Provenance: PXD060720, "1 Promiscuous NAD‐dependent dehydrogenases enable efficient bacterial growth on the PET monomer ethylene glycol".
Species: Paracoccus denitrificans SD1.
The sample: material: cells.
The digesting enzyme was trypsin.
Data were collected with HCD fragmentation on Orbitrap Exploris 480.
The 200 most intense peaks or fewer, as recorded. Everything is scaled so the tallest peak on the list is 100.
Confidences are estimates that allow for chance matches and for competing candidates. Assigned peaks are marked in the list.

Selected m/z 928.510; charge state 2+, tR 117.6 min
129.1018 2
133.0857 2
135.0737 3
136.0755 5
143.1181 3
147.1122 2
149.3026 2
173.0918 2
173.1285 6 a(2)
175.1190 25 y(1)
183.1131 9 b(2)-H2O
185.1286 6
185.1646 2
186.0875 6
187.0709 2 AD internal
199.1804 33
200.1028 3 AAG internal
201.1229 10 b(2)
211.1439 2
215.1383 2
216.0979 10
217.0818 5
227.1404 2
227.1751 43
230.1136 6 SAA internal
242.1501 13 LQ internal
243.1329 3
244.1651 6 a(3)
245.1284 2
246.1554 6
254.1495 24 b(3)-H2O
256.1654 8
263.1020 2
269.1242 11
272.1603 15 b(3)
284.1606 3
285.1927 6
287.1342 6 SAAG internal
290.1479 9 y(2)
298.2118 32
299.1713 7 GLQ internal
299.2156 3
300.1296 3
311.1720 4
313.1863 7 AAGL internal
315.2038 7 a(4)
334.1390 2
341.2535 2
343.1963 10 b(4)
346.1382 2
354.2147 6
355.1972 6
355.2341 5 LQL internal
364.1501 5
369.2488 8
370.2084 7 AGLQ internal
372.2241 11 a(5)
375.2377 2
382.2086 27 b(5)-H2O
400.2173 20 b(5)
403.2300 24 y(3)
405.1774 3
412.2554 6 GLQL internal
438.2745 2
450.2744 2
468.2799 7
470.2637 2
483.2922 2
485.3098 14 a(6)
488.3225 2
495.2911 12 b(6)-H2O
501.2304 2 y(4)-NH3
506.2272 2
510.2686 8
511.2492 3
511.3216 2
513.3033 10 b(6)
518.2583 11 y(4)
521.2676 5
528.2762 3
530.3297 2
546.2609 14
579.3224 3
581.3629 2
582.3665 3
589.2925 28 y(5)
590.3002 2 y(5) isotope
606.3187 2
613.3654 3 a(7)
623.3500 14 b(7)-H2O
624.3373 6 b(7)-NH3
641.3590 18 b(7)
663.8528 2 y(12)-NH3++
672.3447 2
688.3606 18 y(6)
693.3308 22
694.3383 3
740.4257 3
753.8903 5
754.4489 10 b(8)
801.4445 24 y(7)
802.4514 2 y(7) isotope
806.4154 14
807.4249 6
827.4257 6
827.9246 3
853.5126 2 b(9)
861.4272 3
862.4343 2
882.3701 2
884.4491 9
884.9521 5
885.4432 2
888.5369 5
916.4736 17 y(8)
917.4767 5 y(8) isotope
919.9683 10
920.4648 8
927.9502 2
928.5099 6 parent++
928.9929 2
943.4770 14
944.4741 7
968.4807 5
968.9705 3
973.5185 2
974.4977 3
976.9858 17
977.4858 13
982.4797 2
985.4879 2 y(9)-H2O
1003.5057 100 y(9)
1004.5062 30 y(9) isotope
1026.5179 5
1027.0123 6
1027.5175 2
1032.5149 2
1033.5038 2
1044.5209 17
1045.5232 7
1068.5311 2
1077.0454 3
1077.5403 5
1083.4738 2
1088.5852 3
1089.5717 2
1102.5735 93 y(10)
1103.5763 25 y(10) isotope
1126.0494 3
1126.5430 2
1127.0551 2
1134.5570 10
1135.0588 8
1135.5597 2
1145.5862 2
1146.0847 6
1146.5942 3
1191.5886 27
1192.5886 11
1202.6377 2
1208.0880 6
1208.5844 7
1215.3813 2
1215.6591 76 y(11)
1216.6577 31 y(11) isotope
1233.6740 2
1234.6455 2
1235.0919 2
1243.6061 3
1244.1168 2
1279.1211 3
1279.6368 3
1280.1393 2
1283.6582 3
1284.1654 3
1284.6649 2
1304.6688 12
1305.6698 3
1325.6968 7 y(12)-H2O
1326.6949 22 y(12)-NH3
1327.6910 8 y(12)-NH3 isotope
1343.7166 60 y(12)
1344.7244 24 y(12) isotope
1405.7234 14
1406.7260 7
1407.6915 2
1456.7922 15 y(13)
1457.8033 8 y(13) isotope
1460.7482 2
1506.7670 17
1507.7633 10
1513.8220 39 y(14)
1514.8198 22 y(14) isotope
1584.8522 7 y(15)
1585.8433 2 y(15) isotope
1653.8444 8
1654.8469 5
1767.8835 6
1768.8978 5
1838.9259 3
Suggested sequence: LSAAGLQLVSDLVADLDR (0.99)
PTMs: none
Elemental formula: C80H138N22O28
Share of listed intensity explained: 57%
Backbone bonds with an ion: 16 of 17
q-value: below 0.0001
Taxon: Paracoccus denitrificans
Measured neutral mass: 1855.005 Da